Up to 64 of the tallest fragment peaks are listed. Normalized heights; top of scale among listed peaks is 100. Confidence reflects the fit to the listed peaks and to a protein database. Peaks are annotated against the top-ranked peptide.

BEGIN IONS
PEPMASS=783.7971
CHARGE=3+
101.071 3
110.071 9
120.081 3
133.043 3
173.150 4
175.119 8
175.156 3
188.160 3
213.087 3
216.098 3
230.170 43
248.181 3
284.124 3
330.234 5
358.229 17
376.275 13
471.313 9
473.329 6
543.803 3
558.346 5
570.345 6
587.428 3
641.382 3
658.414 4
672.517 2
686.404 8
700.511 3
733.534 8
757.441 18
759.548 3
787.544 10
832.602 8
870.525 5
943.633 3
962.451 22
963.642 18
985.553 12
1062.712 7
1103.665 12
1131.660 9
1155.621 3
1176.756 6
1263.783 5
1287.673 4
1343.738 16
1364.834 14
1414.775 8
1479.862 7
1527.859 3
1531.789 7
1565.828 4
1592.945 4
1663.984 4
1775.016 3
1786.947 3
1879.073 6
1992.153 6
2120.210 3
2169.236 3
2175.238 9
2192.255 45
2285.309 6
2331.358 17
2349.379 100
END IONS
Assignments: 101.071 = immonium Q, 230.170 = intact tag, 330.234 = a1, 358.229 = b1, 376.275 = y1, 471.313 = b2, 558.346 = b3, 686.404 = b4, 733.534 = y2, 757.441 = b5, 832.602 = y3, 870.525 = b6, 963.642 = y4, 985.553 = b7, 1062.712 = y5, 1155.621 = b9-H2O, 1176.756 = y6, 1263.783 = y7, 1287.673 = b10, 1364.834 = y8, 1479.862 = y9, 1592.945 = y10, 1663.984 = y11, 1775.016 = y12-NH3, 1879.073 = y13, 1992.153 = y14, 2349.379 = p
Proposed sequence: (+229.16)-QLSQALDTSNVMVK(+229.16)K(+229.16)
ID confidence: 0.99
Modified residues: a TMT 6/10/11-plex tag on the N-terminus, a TMT 6/10/11-plex tag on K14 and a TMT 6/10/11-plex tag on K15 | Precursor error: -0.5 ppm | Explained intensity: 57% | Bond coverage: 14 of 14 | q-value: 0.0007 | Residues whose order the peaks leave open: none

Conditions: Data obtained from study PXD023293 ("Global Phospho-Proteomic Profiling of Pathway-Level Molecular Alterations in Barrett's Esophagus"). Sample from Homo sapiens. Recorded for this sample: material: esophageal biopsy; multiplexed: Barrett's esophagus, paired adjacent normal and non-Barrett's control biopsies. The sample was digested using trypsin. MS used: Q Exactive HF-X. Fragments with a clear isotope pattern were recalculated as singly charged ions.